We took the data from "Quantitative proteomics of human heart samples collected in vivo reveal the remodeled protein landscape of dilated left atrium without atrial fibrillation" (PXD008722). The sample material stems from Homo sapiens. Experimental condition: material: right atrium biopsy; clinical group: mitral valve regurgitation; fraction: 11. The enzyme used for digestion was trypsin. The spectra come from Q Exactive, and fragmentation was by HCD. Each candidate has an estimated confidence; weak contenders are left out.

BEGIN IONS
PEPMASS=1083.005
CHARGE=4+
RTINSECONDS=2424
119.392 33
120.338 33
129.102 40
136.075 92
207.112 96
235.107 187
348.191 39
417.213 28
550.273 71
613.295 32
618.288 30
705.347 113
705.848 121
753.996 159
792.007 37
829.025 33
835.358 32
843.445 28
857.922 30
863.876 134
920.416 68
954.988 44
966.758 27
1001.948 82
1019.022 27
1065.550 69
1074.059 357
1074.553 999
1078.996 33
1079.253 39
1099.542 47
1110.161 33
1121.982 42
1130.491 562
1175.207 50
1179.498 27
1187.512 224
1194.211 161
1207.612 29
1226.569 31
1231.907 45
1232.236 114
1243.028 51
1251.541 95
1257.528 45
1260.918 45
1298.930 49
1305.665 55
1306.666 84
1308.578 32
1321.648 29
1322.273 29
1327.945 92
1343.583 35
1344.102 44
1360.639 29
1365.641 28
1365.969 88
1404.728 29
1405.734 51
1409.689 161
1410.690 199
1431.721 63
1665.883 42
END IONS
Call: YALSNSIGPVREGSPDALQNPC(cam)YIGTHGC(cam)DTNAAC(cam)RPGPR
Reliability: strong, 90%
Not ruled out: -
Share of listed intensity explained: 49%
Backbone bonds with an ion: 17 of 39
From protein: Nidogen-1 (NID1, P14543)
Order not shown by the fragments: Y1-A2, P9-S14, P15-A17, P21-C22, T26-D30, T31-R40
Assignments: 1099.542 y10, 550.273 y10++, 835.358 y15++, 863.876 y16++, 920.416 y17++, 1001.948 y18++, 1130.491 y20++, 753.996 y20+++, 1187.512 y21++, 792.007 y21+++, 1251.541 y22++, 966.758 y26+++, 1175.207 y32+++, 1194.211 y33+++, 1231.907 y34+++, 1260.918 y35+++, 1298.930 y36+++, 1327.945 y37+++, 1365.641 y38+++, 235.107 b2, 348.191 b3, 1431.721 b14, 857.922 b17++, 1121.982 y20-NH3++, 1243.028 y22-NH3++, 417.213 b4-H2O, 618.288 b6-H2O, 207.112 a2, 136.075 imm(Y), 1232.236 y34+++ isotope, 1365.969 y38+++ isotope